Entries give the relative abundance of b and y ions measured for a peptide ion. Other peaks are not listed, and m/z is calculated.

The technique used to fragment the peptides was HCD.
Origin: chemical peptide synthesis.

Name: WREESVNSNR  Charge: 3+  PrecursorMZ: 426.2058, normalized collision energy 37
175.119[27] [y1], 188.601[1] [y3++], 236.619[1] [b3++], 289.162[9] [y2], 301.140[1] [b4++], 343.188[9] [b2], 344.656[1] [b5++], 376.194[38] [y3], 472.230[15] [b3], 490.237[100] [y4],
545.765[3] [y9++], 589.305[7] [y5], 601.273[33] [b4], 676.337[2] [y6], 688.305[40] [b5], 787.373[3] [b6], 805.380[1] [y7], 901.416[1] [b7], 934.422[1] [y8]

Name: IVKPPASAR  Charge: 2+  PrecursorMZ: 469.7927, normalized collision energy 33
175.119[6] [y1], 213.160[6] [b2], 251.143[3] [y5++], 299.669[32] [y6++], 363.716[13] [y7++], 404.225[2] [y4], 501.278[21] [y5], 598.331[100] [y6], 726.426[18] [y7], 825.494[2] [y8]

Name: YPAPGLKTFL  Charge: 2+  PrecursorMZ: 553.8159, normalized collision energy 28
132.102[4] [y1], 261.123[42] [b2], 279.170[8] [y2], 311.202[1] [y5++], 332.160[36] [b3], 380.218[2] [y3], 388.239[39] [y7++], 414.734[1] [b8++], 423.758[9] [y8++], 429.213[2] [b4],
472.284[38] [y9++], 488.269[6] [b9++], 508.313[5] [y4], 599.319[3] [b6], 621.397[2] [y5], 678.419[8] [y6], 727.414[6] [b7], 775.471[100] [y7], 828.461[5] [b8], 846.508[34] [y8],
943.561[8] [y9], 975.530[3] [b9]

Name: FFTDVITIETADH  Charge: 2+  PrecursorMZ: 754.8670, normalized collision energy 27
156.077[18] [y1], 271.104[13] [y2], 295.144[44] [b2], 342.141[8] [y3], 443.188[20] [y4], 511.219[21] [b4], 572.231[27] [y5], 610.287[22] [b5], 685.315[26] [y6], 723.371[9] [b6],
786.363[85] [y7], 899.447[100] [y8], 998.515[22] [y9], 1113.542[35] [y10], 1214.590[83] [y11]

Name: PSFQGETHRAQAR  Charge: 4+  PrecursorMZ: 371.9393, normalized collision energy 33
175.119[22] [y1], 185.092[19] [b2], 246.809[11] [y6+++], 280.491[10] [y7+++], 301.180[12] [y5++], 332.160[10] [b3], 369.710[55] [y6++], 420.233[81] [y7++], 445.252[15] [y4], 484.755[22] [y8++],
513.265[100] [y9++], 577.295[73] [y10++], 650.829[7] [y11++]

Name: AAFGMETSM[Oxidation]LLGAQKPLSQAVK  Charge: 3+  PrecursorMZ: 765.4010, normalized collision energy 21
143.081[18] [b2], 147.113[7] [y1], 246.181[2] [y2], 290.150[28] [b3], 317.218[2] [y3], 347.171[26] [b4], 478.212[23] [b5], 499.803[2] [y9++], 535.322[7] [y10++], 563.833[33] [y11++],
607.254[15] [b6], 620.375[8] [y12++], 676.917[3] [y13++], 708.302[7] [b7], 750.434[7] [y14++], 793.950[34] [y15++], 844.474[66] [y16++], 908.995[100] [y17++], 974.516[37] [y18++], 1003.026[93] [y19++],
1076.561[28] [y20++], 1168.538[5] [b11]

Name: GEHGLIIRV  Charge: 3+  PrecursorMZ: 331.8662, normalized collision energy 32
118.086[1] [y1], 274.187[22] [y2], 324.130[16] [b3], 381.152[42] [b4], 387.271[100] [y3], 494.236[19] [b5], 500.355[21] [y4], 607.320[1] [b6], 670.461[6] [y6]

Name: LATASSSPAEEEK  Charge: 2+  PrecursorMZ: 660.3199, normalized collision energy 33
147.113[11] [y1], 185.128[34] [b2], 276.155[7] [y2], 286.176[25] [b3], 405.198[8] [y3], 534.241[9] [y4], 702.330[57] [y6], 789.362[31] [y7], 876.395[49] [y8], 963.427[100] [y9],
1034.464[39] [y10], 1135.511[40] [y11]

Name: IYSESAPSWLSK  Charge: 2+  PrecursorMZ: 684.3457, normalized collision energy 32
147.113[6] [y1], 234.145[19] [y2], 277.155[50] [b2], 347.229[16] [y3], 359.200[4] [y6++], 364.187[12] [b3], 394.719[1] [y7++], 438.235[1] [y8++], 493.229[6] [b4], 533.308[14] [y4],
580.261[1] [b5], 620.340[6] [y5], 627.804[1] [y11++], 651.298[1] [b6], 717.393[100] [y6], 788.430[24] [y7], 835.383[1] [b8], 875.462[43] [y8], 1004.505[16] [y9], 1021.463[1] [b9],
1091.537[91] [y10], 1254.600[14] [y11]

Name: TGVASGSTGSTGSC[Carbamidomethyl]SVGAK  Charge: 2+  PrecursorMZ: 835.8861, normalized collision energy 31
147.113[11] [y1], 159.076[25] [b2], 218.150[4] [y2], 258.145[100] [b3], 275.171[42] [y3], 329.182[32] [b4], 374.240[11] [y4], 416.214[11] [b5], 461.272[16] [y5], 473.235[8] [b6],
556.256[4] [y12++], 560.267[7] [b7], 599.772[2] [y13++], 621.302[16] [y6], 628.283[2] [y14++], 661.315[2] [b8], 671.799[10] [y15++], 707.317[14] [y16++], 708.334[14] [y7], 756.852[4] [y17++],
765.356[38] [y8], 785.362[2] [y18++], 805.369[2] [b10], 866.404[36] [y9], 953.436[33] [y10], 963.438[2] [b12], 1010.457[81] [y11], 1111.505[61] [y12], 1198.537[38] [y13], 1255.558[76] [y14],
1342.590[87] [y15], 1396.601[4] [b16], 1413.627[34] [y16]

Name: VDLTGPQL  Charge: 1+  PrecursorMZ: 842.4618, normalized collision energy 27
132.102[1] [y1], 215.103[2] [b2], 260.160[6] [y2], 328.187[4] [b3], 357.213[100] [y3], 414.235[60] [y4], 429.234[6] [b4], 486.256[7] [b5], 515.282[29] [y5], 583.309[2] [b6],
628.366[11] [y6], 711.367[11] [b7], 743.393[2] [y7]

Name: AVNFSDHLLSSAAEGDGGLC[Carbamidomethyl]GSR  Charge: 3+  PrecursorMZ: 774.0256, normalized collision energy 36
171.113[27] [b2], 175.119[36] [y1], 262.151[26] [y2], 285.156[17] [b3], 319.172[18] [y3], 479.203[35] [y4], 575.251[5] [y12++], 592.287[9] [y5], 649.309[18] [y6], 706.330[93] [y7],
771.342[18] [b7], 821.357[30] [y8], 878.378[100] [y9], 884.426[34] [b8], 997.510[20] [b9], 1007.421[45] [y10], 1078.458[30] [y11]

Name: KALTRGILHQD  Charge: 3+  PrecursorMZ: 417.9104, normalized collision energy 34
134.045[57] [y1], 200.139[6] [b2], 262.103[100] [y2], 285.690[2] [b5++], 313.223[3] [b3], 314.200[1] [b6++], 370.742[9] [b7++], 399.162[47] [y3], 419.730[1] [y7++], 427.285[14] [b8++],
470.254[10] [y8++], 495.814[62] [b9++], 512.246[8] [y4], 526.796[35] [y9++], 562.315[80] [y10++], 570.372[1] [b5], 682.352[3] [y6], 740.478[8] [b7], 853.562[22] [b8], 939.501[3] [y8]